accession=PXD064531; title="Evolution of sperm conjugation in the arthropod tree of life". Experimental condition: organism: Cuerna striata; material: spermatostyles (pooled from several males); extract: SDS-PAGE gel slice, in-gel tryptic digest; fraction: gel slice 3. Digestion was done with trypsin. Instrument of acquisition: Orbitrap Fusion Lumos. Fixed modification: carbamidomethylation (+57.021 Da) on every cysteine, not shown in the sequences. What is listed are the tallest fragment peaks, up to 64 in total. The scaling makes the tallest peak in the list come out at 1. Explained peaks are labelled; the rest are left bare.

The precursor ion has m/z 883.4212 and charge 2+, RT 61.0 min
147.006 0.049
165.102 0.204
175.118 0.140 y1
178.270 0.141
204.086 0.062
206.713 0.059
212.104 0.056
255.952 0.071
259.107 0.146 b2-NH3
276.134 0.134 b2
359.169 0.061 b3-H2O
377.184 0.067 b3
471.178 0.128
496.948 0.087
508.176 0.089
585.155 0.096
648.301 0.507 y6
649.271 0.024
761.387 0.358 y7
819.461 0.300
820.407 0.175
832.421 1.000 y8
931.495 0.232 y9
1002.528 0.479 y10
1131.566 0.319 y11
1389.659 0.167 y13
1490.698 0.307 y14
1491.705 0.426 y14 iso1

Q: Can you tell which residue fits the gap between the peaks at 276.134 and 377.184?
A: Gap: 101.050 | Match: threonine (T) | Residue mass: 101.048

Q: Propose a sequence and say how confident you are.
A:
  FQTEEEAVAIGNSTNR (confidence 0.99)

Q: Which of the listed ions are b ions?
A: b2 and b3.

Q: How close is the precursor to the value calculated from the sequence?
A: The m/z calculates to 883.4212, so the error is 0.0 ppm.